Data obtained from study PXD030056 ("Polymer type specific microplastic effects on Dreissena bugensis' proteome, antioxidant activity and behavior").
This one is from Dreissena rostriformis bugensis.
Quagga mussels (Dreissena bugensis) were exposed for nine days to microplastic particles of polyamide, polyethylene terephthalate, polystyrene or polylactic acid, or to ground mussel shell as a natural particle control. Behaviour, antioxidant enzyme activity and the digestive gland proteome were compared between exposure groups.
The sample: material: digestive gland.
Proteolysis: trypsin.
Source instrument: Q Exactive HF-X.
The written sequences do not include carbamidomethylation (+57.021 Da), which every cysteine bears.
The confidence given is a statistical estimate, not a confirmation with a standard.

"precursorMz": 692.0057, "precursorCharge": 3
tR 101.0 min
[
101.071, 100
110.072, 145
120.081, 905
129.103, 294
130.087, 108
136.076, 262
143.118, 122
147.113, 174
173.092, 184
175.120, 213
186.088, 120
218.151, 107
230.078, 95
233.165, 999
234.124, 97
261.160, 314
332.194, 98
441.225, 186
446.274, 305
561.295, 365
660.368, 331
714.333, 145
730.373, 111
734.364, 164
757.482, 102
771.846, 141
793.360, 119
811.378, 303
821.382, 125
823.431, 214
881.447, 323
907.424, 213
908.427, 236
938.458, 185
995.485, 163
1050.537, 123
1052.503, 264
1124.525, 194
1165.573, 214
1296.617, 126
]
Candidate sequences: {"FITAVDMMDSTKTEELSR": "high"}
Elemental formula: C87H144N22O32S2
Bond coverage: 9 of 17
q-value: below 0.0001
Stretches of unproven order: F1-I2, T3-A4, S10-K12, T13-S17
Assignments: 175.120 [y1], 734.364 [y6], 1050.537 [y9], 1165.573 [y10], 1296.617 [y11], 714.333 [y12²⁺], 771.846 [y13²⁺], 821.382 [y14²⁺], 907.424 [y16²⁺], 261.160 [b2], 233.165 [a2], 173.092 [int TA], 120.081 [immonium F]